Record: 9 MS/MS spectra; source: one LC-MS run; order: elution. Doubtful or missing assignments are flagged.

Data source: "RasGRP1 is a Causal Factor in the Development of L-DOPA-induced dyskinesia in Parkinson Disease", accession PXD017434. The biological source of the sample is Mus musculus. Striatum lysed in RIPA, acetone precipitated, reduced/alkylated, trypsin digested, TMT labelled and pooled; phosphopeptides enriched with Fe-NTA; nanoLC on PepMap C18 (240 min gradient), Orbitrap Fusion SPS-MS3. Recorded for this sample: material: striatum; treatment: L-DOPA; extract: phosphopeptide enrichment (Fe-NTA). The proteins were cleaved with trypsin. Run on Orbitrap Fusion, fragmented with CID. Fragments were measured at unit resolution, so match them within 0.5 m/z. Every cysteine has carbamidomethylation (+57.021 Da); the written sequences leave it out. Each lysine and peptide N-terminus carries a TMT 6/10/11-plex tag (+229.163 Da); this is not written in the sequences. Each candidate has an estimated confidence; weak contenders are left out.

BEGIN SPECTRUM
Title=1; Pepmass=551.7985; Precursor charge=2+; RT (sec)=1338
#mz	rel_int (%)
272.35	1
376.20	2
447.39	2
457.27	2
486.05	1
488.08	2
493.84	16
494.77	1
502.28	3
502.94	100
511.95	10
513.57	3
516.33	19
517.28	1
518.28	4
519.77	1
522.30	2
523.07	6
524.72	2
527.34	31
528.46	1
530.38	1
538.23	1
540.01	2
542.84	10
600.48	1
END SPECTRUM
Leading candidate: unidentified

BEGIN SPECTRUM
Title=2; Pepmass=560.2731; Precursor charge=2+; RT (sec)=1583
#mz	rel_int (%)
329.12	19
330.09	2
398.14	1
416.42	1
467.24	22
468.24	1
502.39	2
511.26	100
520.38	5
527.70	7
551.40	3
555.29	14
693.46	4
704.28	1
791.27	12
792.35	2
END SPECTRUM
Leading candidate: PAS(ph)PEPGR 45%; alternatively ES(ph)PPAPGR 10%; alternatively another sequence or form 45%
Different peptides fit this precursor.
Peak annotations for the first candidate: 511.26 p-H3PO4++; 467.24 b3-H3PO4; 329.12 y3; 555.29 y5; 791.27 b5; 693.46 b5-H3PO4; 551.40 p-H2O++; 792.35 b5 isotope; 468.24 b3-H3PO4 isotope

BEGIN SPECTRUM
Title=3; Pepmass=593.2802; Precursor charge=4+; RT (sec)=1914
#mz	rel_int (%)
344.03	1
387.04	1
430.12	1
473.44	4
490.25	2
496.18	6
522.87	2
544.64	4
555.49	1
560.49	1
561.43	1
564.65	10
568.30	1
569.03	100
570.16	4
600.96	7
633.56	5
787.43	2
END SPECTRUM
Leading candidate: unknown

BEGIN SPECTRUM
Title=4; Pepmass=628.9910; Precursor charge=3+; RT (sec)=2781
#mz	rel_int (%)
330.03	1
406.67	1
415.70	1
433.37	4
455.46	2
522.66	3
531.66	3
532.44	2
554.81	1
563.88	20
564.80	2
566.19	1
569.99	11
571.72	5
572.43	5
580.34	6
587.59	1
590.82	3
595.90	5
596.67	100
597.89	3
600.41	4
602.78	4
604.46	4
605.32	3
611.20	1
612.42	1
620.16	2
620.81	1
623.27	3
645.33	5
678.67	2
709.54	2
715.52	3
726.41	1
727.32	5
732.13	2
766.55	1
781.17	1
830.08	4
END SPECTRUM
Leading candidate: unidentified

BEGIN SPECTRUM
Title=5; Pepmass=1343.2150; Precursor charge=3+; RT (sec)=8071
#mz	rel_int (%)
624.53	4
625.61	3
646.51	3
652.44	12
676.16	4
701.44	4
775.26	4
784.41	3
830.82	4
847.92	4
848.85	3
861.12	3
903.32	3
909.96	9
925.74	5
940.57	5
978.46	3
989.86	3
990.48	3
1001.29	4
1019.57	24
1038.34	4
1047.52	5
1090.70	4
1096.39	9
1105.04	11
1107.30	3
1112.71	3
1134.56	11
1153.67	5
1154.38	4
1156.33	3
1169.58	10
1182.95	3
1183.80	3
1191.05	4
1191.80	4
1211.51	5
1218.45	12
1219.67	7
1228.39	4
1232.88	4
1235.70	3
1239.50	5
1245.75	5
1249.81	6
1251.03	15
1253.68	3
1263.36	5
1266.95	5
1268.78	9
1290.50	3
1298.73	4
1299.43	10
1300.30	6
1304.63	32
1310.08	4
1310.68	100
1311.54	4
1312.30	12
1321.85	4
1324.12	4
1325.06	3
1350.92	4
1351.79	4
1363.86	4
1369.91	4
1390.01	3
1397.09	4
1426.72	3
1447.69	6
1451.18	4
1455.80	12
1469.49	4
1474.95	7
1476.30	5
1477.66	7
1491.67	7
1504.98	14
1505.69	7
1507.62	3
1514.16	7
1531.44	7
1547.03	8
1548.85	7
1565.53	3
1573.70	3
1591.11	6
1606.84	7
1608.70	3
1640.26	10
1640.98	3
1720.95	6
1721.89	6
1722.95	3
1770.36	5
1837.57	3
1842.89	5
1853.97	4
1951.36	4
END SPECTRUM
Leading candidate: no reliable match

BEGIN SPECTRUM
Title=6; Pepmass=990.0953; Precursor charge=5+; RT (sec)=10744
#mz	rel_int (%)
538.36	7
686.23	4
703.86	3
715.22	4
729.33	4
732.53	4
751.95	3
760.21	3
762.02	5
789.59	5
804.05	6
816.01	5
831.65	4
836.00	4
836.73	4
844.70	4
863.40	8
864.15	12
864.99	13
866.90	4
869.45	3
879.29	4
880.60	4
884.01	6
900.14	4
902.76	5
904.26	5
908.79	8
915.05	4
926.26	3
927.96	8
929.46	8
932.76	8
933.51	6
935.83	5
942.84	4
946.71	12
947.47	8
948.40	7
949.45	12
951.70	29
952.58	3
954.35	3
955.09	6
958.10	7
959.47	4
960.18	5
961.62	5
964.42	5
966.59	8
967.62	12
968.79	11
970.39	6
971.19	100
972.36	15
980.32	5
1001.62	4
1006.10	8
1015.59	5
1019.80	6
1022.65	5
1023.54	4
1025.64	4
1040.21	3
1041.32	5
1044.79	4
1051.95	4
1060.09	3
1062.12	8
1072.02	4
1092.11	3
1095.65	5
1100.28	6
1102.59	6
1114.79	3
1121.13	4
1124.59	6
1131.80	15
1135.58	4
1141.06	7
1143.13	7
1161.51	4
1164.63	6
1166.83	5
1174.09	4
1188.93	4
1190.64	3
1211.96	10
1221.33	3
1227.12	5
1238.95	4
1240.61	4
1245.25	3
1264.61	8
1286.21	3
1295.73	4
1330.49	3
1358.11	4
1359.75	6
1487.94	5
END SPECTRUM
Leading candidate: no peptide assigned

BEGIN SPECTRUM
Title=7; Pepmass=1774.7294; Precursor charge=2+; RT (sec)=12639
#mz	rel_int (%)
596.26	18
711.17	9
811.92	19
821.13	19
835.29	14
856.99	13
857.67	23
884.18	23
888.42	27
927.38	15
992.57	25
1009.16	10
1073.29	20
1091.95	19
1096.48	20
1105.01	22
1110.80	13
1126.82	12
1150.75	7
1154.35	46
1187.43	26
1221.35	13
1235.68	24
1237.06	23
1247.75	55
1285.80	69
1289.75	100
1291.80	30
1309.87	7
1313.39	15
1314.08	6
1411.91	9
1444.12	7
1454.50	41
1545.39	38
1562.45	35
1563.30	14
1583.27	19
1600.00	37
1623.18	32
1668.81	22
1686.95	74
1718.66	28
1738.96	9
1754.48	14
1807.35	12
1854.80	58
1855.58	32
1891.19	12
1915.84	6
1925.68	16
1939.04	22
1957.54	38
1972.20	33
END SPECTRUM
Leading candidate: no reliable match

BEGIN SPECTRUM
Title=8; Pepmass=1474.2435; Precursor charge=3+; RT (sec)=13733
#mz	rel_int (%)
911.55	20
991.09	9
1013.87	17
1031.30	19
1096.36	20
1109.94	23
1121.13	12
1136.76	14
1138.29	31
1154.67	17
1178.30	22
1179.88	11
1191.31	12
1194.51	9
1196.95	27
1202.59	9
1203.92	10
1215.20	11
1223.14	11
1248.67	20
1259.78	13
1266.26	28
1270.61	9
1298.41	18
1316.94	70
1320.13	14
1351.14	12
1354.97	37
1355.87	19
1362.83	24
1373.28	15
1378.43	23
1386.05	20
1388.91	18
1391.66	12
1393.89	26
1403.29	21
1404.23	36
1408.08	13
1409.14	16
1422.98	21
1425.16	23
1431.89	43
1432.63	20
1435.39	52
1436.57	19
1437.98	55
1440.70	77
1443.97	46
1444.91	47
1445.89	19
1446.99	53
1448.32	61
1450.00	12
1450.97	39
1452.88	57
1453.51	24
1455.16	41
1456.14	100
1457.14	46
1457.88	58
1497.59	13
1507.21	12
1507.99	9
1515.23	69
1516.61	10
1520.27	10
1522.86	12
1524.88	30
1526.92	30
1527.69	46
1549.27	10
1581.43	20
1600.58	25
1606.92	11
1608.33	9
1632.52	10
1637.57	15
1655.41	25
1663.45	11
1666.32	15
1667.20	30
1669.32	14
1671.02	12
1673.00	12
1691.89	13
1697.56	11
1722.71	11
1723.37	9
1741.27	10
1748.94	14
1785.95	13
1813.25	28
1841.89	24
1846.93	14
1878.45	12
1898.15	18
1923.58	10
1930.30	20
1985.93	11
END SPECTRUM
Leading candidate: CENT(ph)PGSYRCTPACDPGYQPT(ph)PGGGCQDVDECRNR 15%; alternatively CENTPGSYRCT(ph)PACDPGYQPT(ph)PGGGCQDVDECRNR 10%; alternatively CENT(ph)PGSYRCT(ph)PACDPGYQPTPGGGCQDVDECRNR 10%; alternatively CENT(ph)PGS(ph)YRCTPACDPGYQPTPGGGCQDVDECRNR 5%; alternatively another sequence or form 60%
Positional isomers that this scan does not fully resolve.
Peak annotations for the first candidate: 1443.97 y25++; 911.55 b5; 1450.00 b22++; 1507.21 b24++; 1516.61 b10-H2O; 991.09 b15-H3PO4++

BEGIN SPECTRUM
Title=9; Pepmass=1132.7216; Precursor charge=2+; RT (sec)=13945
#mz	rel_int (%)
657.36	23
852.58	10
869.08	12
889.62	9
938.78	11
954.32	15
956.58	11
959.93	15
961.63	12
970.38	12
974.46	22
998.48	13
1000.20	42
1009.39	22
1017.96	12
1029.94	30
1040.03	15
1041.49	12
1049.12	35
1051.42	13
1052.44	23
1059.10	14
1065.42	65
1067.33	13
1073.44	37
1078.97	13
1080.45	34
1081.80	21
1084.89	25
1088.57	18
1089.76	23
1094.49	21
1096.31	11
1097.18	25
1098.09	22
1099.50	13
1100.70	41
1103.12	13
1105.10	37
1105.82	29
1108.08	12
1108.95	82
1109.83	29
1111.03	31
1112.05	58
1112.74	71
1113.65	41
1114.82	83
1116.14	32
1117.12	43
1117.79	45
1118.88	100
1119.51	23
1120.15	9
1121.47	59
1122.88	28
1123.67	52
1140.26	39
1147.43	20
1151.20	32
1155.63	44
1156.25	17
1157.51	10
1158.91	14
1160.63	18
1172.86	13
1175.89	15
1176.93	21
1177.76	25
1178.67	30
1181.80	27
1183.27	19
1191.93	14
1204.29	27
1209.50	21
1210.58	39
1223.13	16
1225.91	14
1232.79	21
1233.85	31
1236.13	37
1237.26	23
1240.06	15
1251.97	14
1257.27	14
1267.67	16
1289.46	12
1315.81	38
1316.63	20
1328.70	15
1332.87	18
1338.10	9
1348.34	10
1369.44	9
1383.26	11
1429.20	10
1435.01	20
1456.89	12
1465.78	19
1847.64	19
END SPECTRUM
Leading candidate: unidentified